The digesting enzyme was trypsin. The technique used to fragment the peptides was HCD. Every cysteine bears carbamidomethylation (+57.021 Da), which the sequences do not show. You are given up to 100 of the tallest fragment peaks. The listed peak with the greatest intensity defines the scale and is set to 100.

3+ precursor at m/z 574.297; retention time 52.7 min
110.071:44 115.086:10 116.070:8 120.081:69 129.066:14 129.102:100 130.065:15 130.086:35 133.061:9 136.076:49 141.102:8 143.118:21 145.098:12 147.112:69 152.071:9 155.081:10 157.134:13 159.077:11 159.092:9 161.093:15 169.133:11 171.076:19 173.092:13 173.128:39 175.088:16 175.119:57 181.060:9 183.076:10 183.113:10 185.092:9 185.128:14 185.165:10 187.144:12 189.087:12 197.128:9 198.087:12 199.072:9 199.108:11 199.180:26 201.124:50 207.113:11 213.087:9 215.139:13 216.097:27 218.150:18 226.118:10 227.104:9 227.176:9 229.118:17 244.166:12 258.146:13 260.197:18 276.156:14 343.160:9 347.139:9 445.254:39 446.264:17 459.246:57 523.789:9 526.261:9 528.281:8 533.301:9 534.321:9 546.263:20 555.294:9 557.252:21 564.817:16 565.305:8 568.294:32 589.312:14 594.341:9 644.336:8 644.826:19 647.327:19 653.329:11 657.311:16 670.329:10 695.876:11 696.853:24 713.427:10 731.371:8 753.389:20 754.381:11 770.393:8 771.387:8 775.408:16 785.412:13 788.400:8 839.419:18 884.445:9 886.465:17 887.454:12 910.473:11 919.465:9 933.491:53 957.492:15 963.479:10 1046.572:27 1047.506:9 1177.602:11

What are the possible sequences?
QSLSQMLSAKLEEEK
How sure: 0.99

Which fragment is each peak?
147.112	y1
276.156	y2
647.327	y5
775.408	y6
933.491	y8
1046.572	y9
523.789	y9^2
1177.602	y10
589.312	y10^2
653.329	y11^2
696.853	y12^2
753.389	y13^2
216.097	b2
788.400	b7
129.102	y1-H2O
130.086	y1-NH3
258.146	y2-H2O
644.336	y11-H2O^2
644.826	y11-NH3^2
198.087	b2-H2O
199.072	b2-NH3
526.261	b5-H2O
657.311	b6-H2O
770.393	b7-H2O
568.294	p-H2O^3
347.139	int SQM

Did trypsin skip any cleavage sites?
1 missed, following K10.

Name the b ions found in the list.
b2 and b7.